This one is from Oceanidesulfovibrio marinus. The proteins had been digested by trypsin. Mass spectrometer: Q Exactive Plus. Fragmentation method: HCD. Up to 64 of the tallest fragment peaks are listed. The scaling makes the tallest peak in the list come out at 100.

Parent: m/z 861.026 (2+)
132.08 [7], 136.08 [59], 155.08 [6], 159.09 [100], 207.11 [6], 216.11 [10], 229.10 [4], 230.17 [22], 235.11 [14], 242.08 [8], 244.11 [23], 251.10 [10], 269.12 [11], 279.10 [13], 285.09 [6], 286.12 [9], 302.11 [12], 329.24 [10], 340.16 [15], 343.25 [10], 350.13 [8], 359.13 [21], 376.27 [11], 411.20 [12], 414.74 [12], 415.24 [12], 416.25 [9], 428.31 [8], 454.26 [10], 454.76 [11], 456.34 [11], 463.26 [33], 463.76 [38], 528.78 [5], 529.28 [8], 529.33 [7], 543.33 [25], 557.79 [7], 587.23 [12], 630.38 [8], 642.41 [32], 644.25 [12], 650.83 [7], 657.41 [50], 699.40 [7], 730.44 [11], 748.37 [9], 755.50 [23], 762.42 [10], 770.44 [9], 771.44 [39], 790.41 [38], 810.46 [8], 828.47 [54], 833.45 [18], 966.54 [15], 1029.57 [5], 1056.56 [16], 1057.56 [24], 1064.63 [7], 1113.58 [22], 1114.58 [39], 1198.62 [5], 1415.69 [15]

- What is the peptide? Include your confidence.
  1) [TMT6plex]-ILWLPPDPPSK[TMT6plex] | 0.98

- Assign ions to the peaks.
  376.27 y(1), 657.41 y(4), 966.54 y(7), 343.25 b(1), 456.34 b(2), 755.50 b(4), 1064.63 b(7), 543.33 y(3)-NH3, 159.09 W immonium, 230.17 cleaved tag